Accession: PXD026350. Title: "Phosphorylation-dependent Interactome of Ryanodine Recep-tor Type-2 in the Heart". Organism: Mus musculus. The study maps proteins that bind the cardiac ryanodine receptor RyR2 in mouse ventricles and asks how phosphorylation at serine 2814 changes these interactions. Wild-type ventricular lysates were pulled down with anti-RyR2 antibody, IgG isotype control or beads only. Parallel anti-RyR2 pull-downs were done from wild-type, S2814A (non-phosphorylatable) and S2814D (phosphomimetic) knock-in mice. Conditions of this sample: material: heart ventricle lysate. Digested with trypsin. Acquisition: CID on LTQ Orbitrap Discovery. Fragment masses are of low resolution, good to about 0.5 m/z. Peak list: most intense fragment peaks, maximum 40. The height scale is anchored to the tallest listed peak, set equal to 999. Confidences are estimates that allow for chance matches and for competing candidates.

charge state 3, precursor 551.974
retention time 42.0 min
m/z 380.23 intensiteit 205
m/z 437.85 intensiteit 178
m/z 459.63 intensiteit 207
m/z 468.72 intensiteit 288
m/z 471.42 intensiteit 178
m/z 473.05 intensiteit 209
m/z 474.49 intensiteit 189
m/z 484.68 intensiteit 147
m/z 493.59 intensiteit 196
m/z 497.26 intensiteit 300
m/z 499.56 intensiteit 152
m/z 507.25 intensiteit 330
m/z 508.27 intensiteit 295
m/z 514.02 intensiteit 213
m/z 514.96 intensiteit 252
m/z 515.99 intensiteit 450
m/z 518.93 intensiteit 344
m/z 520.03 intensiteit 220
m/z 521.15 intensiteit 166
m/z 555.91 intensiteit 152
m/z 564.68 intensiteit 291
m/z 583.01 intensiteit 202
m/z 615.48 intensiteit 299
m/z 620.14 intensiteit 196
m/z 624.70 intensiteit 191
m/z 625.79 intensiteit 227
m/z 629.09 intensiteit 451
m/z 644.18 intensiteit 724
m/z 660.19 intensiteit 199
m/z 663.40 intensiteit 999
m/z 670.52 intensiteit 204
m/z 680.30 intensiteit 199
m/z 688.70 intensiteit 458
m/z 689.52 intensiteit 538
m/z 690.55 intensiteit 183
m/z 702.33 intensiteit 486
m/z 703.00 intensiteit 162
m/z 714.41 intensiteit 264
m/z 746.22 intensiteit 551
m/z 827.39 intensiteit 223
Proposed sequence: YSM(ox)QTSLIVAALK(cam)R
Match probability: 0.70
Measured neutral mass: 1652.900 Da
Ion assignments: 555.91 b10++ or y10-H2O++; 615.48 y5; 629.09 y11++; 702.33 y12++; 714.41 y6 or b6; 746.22 y13++; 827.39 b7 or y7